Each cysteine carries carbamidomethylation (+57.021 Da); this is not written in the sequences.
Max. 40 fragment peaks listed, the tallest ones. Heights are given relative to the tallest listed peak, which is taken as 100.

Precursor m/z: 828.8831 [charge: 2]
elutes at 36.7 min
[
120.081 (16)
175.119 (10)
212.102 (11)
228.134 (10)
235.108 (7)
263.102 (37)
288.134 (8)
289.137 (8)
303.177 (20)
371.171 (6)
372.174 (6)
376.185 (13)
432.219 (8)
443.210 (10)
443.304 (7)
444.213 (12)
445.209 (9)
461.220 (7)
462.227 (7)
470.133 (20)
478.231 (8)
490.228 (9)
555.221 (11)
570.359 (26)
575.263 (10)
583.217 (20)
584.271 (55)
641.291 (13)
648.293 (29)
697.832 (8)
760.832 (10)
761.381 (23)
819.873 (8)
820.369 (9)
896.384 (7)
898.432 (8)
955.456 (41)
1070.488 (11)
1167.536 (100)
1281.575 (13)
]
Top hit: FDLNPDGHLSEEQR [0.99]
Modifications: none; Calculated mass: 1655.7540 Da; Bonds covered: 11 of 13; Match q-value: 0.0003; Protein match: Failed axon connections homolog (LOC116292858, A0A6P8HM51); Residues: 137-150; Order taken from the database: F1-D2, S10-E11
Annotation: 120.081 is F immonium | 175.119 is y1+ | 212.102 is int NP | 228.134 is int LN | 235.108 is a2+ | 263.102 is b2+ | 303.177 is y2+ | 376.185 is b3+ | 432.219 is y3+ | 478.231 is y8++ | 490.228 is b4+ | 575.263 is y10-H2O++ | 584.271 is y10++ | 641.291 is y11++ | 648.293 is y5+ | 697.832 is y12++ | 761.381 is y6+ | 819.873 is precursor-H2O++ | 820.369 is precursor-NH3++ | 896.384 is b8+ | 898.432 is y7+ | 955.456 is y8+ | 1070.488 is y9+ | 1167.536 is y10+ | 1281.575 is y11+

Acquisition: Sampled organism(s): Actinia fragacea. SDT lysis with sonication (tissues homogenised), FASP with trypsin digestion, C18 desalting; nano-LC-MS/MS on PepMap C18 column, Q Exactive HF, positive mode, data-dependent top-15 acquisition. For digestion, trypsin was used. Instrument = Q Exactive HF.